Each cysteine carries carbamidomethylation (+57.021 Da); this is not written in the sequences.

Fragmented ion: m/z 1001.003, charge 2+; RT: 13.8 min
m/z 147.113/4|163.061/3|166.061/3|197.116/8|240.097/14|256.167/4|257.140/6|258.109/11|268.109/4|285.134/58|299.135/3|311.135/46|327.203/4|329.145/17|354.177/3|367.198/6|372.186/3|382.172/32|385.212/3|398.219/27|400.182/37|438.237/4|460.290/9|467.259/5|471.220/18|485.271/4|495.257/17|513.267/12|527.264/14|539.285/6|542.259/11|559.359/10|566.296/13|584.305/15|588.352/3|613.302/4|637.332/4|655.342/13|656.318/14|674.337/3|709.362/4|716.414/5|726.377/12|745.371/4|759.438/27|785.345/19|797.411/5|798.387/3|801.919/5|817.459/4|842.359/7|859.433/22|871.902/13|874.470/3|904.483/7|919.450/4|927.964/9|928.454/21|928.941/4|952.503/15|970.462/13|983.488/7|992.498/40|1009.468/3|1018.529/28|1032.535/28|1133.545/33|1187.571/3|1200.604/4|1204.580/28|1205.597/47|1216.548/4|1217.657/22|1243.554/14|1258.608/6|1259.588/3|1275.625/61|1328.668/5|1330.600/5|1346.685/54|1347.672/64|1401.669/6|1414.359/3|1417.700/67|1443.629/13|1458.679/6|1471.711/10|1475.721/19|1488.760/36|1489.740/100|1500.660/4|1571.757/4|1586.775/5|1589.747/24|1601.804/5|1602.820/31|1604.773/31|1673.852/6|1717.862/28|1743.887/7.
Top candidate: EQAAIAAAAADNSTQQNAKK
Conf.: 0.99
Molecular formula: C81H137N27O32; Monoisotopic mass: 1999.9923 Da; Source protein: Protein phosphatase 2C homolog 2 (SMACR_06516, A0A8S8ZGC1); Position in protein: 421-440; Protein's organism: Sordaria macrospora; Measured neutral mass: 1999.991 Da
Matched peaks: 147.113 (y1), 240.097 (b2-H2O), 256.167 (int AAI), 258.109 (b2), 311.135 (b3-H2O), 327.203 (int AAIA), 329.145 (b3), 372.186 (a4), 382.172 (b4-H2O), 400.182 (b4), 460.290 (y4), 485.271 (a5), 495.257 (b5-H2O), 513.267 (b5), 566.296 (b6-H2O), 584.305 (b6), 588.352 (y5), 637.332 (b7-H2O), 655.342 (b7), 709.362 (y14 2+), 716.414 (y6), 726.377 (b8), 797.411 (b9), 817.459 (y7), 904.483 (y8), 919.450 (b19-NH3 2+), 927.964 (b19 2+), 983.488 (b11), 992.498 (precursor-NH3 2+), 1018.529 (y9), 1133.545 (y10), 1187.571 (y11-NH3), 1204.580 (y11), 1258.608 (y12-NH3), 1275.625 (y12), 1328.668 (y13-H2O), 1346.685 (y13), 1417.700 (y14), 1471.711 (y15-NH3), 1488.760 (y15), 1601.804 (y16), 1743.887 (y18)
Likely interfering peptide: FHIEEEGKGTDAEGNKIK/2 at m/z 1001.50, with 285.134 (b2), 398.219 (b3), 527.264 (b4), 559.359 (y5), 759.438 (y7), 785.345 (b6), 874.470 (y8), 970.462 (b8), 1032.535 (y10), 1217.657 (y12), 1243.554 (b11), 1500.660 (b14), 1604.773 (y15), 1717.862 (y16)

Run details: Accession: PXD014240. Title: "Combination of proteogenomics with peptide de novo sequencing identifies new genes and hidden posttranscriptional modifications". Material from Sordaria macrospora was analysed. The sample: strain: R19027 (wild type); genotype: wild type; genome: PRJNA391581; material: mycelium; time: 7 days; medium: BMM liquid medium; method: trypsin digestion, pH 8. Proteins were cut into peptides with trypsin.